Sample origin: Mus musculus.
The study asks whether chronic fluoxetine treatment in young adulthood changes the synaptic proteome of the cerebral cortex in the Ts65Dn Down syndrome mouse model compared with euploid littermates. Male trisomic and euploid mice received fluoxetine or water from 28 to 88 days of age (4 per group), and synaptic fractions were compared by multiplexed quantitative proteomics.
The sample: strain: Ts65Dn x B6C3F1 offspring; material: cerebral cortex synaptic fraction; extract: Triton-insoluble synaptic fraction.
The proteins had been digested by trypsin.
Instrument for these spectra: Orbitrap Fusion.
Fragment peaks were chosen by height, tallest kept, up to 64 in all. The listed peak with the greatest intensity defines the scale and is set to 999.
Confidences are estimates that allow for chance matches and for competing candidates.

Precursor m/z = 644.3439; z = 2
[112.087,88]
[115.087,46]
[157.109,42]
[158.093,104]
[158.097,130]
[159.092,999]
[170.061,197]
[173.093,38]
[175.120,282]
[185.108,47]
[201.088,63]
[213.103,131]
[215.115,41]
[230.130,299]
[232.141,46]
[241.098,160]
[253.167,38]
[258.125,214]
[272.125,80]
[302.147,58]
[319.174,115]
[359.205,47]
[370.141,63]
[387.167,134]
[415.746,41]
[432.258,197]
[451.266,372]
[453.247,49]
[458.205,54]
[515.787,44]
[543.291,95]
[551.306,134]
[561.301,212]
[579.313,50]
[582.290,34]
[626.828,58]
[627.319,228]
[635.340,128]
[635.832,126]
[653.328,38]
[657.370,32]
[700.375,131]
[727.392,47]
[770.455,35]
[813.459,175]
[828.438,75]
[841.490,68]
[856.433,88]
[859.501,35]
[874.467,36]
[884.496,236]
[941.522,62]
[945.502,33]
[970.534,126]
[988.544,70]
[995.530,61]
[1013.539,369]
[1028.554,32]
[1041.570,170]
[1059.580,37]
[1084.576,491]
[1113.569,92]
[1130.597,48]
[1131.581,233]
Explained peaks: 112.087 is imm(R-NH3), 157.109 is y1-H2O, 158.093 is y1-NH3, 159.092 is imm(W), 173.093 is AE-CO internal, 175.120 is y1, 201.088 is AE internal, 215.115 is y2-NH3, 230.130 is a2, 232.141 is y2, 258.125 is b2, 272.125 is AEA internal, 302.147 is y3-NH3, 319.174 is y3, 359.205 is y6^2+, 387.167 is b3, 415.746 is y7^2+, 432.258 is y4, 451.266 is y8^2+, 458.205 is b4, 515.787 is y9^2+, 543.291 is y5-H2O, 551.306 is y10^2+, 561.301 is y5, 635.340 is prec-H2O^2+, 635.832 is prec-NH3^2+, 700.375 is y6-NH3, 727.392 is b6, 813.459 is y7-NH3, 828.438 is a7, 856.433 is b7, 884.496 is y8-NH3, 1013.539 is y9-NH3, 1084.576 is y10-NH3, 1113.569 is b10
Peptide call: WAEALREISGR
Match confidence: high, 99%
PTMs: none | Share of listed intensity explained: 71% | Protein match: V-type proton ATPase catalytic subunit A (Atp6v1a, P50516) | Species: Mus musculus | Observed mass: 1286.673 Da